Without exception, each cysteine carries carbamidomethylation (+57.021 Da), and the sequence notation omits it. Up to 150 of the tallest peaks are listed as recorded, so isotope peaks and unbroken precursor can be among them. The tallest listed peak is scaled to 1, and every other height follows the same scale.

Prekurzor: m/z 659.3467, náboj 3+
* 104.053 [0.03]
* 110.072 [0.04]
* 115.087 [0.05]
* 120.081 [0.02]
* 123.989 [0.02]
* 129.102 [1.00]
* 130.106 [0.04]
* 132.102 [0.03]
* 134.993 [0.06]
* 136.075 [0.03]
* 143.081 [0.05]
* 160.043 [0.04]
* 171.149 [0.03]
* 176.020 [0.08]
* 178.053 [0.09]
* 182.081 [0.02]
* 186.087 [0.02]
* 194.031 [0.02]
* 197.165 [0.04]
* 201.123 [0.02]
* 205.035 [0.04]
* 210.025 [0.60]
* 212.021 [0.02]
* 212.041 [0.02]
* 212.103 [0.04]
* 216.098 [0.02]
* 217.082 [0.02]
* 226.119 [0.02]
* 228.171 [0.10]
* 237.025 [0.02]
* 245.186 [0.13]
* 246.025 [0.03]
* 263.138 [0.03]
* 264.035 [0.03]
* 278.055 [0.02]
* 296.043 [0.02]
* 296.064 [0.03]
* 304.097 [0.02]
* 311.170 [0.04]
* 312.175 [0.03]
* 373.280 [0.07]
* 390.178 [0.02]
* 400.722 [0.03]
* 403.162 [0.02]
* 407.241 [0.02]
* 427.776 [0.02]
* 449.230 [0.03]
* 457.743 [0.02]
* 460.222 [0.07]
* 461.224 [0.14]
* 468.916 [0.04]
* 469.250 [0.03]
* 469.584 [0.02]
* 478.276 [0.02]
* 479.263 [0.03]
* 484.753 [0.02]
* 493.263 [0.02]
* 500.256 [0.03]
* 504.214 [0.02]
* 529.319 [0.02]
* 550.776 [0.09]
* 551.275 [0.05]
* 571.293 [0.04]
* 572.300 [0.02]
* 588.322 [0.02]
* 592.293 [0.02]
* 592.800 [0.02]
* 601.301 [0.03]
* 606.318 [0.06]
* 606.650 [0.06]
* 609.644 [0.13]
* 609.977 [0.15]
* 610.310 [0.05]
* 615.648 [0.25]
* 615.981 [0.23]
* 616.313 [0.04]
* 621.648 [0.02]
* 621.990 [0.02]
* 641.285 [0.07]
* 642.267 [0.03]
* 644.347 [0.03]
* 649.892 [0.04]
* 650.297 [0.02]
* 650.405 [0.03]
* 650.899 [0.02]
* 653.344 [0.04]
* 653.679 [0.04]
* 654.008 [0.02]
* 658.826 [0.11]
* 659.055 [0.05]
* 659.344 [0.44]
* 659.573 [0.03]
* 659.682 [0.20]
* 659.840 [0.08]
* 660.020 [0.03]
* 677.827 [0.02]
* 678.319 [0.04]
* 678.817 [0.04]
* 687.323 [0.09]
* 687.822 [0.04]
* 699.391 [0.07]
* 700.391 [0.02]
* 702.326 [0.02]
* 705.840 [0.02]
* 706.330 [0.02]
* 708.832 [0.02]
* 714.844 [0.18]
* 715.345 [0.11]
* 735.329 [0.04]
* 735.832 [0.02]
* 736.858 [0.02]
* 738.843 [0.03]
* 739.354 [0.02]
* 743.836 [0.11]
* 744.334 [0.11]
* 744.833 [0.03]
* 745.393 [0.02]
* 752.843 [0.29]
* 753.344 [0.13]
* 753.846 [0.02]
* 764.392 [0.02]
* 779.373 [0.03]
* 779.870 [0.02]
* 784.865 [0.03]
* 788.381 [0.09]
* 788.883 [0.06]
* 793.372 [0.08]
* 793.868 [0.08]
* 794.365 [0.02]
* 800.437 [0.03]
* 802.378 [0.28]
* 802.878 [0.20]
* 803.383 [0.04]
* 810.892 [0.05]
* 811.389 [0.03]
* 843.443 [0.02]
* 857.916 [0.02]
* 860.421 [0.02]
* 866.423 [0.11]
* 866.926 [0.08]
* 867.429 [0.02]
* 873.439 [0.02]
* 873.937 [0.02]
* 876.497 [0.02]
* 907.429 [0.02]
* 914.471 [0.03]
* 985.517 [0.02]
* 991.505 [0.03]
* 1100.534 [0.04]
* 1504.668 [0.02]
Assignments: 132.10: y1 +L | 245.19: y2 +I | 373.28: y3 +K | 991.51: y9 | 143.08: b2 +AA | 500.26: b5 +NSR | 571.29: b6 +A | 699.39: b7 +K | 800.44: b8 +T | 400.72: b8^2 | 914.47: b9 +N | 457.74: b9^2 | 985.52: b10 +A | 493.26: b10^2 | 1100.53: b11 +D | 550.78: b11^2 | 601.30: b12^2 +T | 687.32: b14^2 +DG | 1504.67: b15 +M | 752.84: b15^2 | 802.38: b16^2 +V | 866.42: b17^2 +K | 449.23: b9-17^2 | 484.75: b10-17^2 | 592.29: b12-18^2 | 650.30: b13-17^2 | 678.32: b14-18^2 | 743.84: b15-18^2 | 793.37: b16-18^2 | 857.92: b17-17^2 | 115.09: a2 | 653.34: prec-18^3 | 659.34: prec^3 | 304.10: DGM internal | 403.16: DGMV internal | 104.05: imm(M) | 551.28: b11^2 M+1 | 572.30: b6 M+1 | 592.80: b12-18^2 M+1 | 653.68: prec-18^3 M+1 | 654.01: prec-18^3 M+2 | 659.68: prec^3 M+1 | 660.02: prec^3 M+2 | 678.82: b14-18^2 M+1 | 687.82: b14^2 M+1 | 700.39: b7 M+1 | 744.33: b15-18^2 M+1 | 744.83: b15-18^2 M+2 | 753.34: b15^2 M+1 | 753.85: b15^2 M+2 | 793.87: b16-18^2 M+1 | 794.37: b16-18^2 M+2 | 802.88: b16^2 M+1 | 803.38: b16^2 M+2 | 866.93: b17^2 M+1 | 867.43: b17^2 M+2
Best candidate: AANSRAKTNADTDGMVKIL - 0.99
Mods: none | Mass error: +1.3 ppm | Share of listed intensity explained: 40% | Bonds covered: 14 of 18 | Protein: Dihydrolipoyl dehydrogenase, mitochondrial (DLD, P09622) | Position in protein: 424-442 | Organism: Homo sapiens | Neutral mass: 1975.018 Da

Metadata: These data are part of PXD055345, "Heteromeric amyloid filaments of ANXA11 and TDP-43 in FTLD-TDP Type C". The sample was taken from Homo sapiens. Conditions of this sample: material: prefrontal cortex, sarkosyl-insoluble filament extract; clinical group: FTLD-TDP type C; extract: sarkosyl-insoluble, chymotrypsin digest; fraction: 3. Proteolysis was carried out with chymotrypsin. Acquisition: HCD on Q Exactive Plus.